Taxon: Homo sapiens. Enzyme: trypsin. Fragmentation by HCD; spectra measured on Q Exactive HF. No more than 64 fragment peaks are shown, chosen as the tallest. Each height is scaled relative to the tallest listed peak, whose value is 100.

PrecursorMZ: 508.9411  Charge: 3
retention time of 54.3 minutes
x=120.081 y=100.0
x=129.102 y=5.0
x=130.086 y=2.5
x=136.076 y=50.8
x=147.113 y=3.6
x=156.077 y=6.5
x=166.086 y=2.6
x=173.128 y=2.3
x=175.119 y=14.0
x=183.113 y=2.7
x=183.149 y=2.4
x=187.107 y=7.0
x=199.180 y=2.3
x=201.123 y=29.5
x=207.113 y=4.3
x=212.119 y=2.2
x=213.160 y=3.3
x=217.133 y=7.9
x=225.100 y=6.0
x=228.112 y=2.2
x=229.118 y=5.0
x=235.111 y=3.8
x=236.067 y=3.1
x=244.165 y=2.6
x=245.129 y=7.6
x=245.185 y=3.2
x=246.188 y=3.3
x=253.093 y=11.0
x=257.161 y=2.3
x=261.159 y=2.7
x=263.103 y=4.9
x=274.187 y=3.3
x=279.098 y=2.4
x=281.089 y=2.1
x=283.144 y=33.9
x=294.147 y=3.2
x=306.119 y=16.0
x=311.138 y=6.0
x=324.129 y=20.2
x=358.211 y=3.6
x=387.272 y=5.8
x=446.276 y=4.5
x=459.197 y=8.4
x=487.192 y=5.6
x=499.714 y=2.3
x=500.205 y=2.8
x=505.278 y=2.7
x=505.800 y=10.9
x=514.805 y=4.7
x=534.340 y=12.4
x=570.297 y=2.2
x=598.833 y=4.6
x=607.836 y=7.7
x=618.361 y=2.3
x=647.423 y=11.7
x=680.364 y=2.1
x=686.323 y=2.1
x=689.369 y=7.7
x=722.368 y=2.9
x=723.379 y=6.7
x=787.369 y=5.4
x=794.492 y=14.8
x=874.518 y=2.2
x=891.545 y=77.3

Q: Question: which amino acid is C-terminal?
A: Arginine, symbol R.

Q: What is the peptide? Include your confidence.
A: FYADHPFIFLVR
Posterior probability: 99%

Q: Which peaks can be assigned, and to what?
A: immonium F = 120.08, immonium Y = 136.08, y1 = 175.12, int. LV = 213.16, int. PF-CO = 217.13, int. DH-CO = 225.10, int. PF = 245.13, int. DH = 253.09, y2-NH3 = 257.16, int. FI = 261.16, y2 = 274.19, a2 = 283.14, b2 = 311.14, int. ADH = 324.13, int. PFI = 358.21, y3 = 387.27, y7++ = 446.28, int. YADH = 487.19, int. PFIF = 505.28, y8++ = 514.81, y4 = 534.34, y10-H2O++ = 598.83, y10++ = 607.84, int. PFIFL = 618.36, y5 = 647.42, y11-H2O++ = 680.36, y11++ = 689.37, y6 = 794.49, y7-NH3 = 874.52, y7 = 891.55

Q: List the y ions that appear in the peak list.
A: y1, y2, y3, y4, y5, y6, y7, y8, y10 and y11.

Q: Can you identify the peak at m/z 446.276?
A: mz=446.276; ion=y7++; description=the last 7 residues (PFIFLVR), charge 2+